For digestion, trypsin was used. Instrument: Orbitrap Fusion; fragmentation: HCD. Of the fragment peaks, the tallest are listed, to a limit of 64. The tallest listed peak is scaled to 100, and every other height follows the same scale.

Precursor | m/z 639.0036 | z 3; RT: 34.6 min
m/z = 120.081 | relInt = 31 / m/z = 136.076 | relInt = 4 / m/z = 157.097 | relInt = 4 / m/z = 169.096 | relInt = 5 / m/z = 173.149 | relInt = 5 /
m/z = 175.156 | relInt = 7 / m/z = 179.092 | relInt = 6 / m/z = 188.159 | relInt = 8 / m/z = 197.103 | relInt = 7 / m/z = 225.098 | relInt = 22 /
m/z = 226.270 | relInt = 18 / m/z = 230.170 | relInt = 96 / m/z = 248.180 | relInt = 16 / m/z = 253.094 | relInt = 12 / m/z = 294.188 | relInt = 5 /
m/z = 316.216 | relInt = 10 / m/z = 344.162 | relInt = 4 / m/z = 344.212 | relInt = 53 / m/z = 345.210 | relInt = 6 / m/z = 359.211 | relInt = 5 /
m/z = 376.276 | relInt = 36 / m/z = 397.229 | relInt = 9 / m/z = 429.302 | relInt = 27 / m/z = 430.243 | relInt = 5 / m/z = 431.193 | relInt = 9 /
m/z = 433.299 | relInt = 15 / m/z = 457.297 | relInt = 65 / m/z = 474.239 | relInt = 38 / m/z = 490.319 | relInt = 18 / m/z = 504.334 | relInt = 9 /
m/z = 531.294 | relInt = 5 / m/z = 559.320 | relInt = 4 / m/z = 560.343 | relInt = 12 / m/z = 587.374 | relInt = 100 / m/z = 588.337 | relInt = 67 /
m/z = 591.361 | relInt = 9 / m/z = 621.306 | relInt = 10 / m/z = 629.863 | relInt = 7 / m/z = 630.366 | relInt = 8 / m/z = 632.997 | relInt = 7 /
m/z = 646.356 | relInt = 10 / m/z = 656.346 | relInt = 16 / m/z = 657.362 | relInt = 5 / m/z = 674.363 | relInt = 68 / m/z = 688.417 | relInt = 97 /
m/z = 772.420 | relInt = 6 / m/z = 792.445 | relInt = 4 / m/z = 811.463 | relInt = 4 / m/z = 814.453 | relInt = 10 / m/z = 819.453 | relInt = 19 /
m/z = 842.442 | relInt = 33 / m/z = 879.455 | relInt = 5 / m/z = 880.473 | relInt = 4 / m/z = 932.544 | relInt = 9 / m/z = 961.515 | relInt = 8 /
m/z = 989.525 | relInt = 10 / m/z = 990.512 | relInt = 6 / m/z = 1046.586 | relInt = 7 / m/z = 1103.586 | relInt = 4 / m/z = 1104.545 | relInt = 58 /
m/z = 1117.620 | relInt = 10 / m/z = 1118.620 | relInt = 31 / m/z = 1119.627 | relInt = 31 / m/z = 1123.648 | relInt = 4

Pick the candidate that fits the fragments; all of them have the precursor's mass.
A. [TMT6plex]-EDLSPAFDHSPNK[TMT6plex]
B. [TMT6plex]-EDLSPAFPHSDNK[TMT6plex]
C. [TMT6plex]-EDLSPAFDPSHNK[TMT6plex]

Answer: A
Number of matched b and y ions: 12 for A, 7 for B and 9 for C.

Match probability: 99%
Fragment assignments:
Imm-F	120.08
tag ion	230.17
y3^2	294.19
b1	359.21
y1	376.28
y5-H2O^2	397.23
int PAFD	431.19
b2	474.24
y2	490.32
a3	559.32
y3	587.37
b9^2	621.31
p-H2O^3	633.00
b4-H2O	656.35
b4	674.36
y5	811.46
a6	814.45
b6	842.44
a7	961.52
b7	989.53
b8	1104.55